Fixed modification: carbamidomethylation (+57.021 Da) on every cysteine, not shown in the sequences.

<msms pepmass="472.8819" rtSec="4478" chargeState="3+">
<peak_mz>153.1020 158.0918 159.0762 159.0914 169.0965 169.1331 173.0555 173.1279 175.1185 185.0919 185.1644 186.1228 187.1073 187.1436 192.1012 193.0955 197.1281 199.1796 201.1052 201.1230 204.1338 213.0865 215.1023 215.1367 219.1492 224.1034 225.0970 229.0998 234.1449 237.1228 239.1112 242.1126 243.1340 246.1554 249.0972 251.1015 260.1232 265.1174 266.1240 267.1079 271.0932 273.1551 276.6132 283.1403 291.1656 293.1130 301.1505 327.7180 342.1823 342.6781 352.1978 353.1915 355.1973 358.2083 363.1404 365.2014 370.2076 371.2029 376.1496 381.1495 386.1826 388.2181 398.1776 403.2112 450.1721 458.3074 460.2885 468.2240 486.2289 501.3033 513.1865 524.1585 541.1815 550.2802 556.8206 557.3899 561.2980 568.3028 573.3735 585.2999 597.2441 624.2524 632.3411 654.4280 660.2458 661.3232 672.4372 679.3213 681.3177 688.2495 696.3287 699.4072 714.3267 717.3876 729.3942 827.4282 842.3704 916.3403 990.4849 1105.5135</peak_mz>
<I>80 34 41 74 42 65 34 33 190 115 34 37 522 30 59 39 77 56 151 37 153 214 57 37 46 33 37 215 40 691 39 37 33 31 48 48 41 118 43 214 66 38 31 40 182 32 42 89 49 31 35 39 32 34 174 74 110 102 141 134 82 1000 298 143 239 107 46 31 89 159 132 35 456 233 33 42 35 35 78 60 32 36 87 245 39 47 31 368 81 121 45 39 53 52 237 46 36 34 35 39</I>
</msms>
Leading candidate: HENCFPMIPSGK
Chance of being right: 90%
Precursor error: -6.1 ppm
Matched intensity: 40%
Bond coverage: 9 of 11
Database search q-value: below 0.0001
Organism: Ruegeria pomeroyi
Observed mass: 1415.624 Da
Peak labels: 204.1338 y2, 291.1656 y3, 388.2181 y4, 501.3033 y5, 632.3411 y6, 729.3942 y7, 365.2014 y7²⁺, 267.1079 b2, 381.1495 b3, 541.1815 b4, 271.0932 b4²⁺, 688.2495 b5, 916.3403 b7, 186.1228 y2-H2O, 187.1073 y2-NH3, 273.1551 y3-H2O, 370.2076 y4-H2O, 249.0972 b2-H2O, 363.1404 b3-H2O, 524.1585 b4-NH3, 239.1112 a2, 513.1865 a4, 224.1034 PSG-H2O internal, 242.1126 PSG internal, 342.1823 PMI internal, 355.1973 IPSG internal
Probable second peptide in the scan: DVPDYLEVDHSK (3+, m/z 472.89): 215.1023 b2, 234.1449 y2, 371.2029 y3, 486.2289 y4, 585.2999 y5, 827.4282 y7, 990.4849 y8, 1105.5135 y9

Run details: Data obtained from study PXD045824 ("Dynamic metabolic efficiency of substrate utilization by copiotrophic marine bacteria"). Organisms in this study: Alteromonas macleodii and Ruegeria pomeroyi DSS-3. Conditions of this sample: strain: DSS-3; material: cells; medium: acetate. Proteins were subjected to digestion with trypsin. Measurements were performed with Orbitrap Fusion as the instrument.